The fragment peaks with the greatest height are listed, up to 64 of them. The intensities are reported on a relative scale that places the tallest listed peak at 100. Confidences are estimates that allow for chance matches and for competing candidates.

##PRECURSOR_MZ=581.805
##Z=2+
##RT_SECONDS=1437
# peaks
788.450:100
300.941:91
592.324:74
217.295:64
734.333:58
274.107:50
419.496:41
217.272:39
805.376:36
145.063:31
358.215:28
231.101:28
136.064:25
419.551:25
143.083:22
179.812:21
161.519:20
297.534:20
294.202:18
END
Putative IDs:
  SGETPVPHPNK (high, 99%)
Calculated mass: 1161.5778 Da; Share of listed intensity explained: 44%; Cleavages seen: 5 of 10
What each peak is: 788.450: y7, 592.324: y5, 274.107: b3, 805.376: b8, 145.063: b2, 358.215: y3, 231.101: int(ET)

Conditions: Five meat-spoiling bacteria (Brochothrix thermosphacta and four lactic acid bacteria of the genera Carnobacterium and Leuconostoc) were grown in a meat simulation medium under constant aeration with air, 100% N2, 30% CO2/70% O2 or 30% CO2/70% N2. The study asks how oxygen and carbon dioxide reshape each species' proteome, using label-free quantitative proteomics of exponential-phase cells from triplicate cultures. Enzyme: trypsin. Spectra from Q Exactive HF-X, fragmentation method HCD.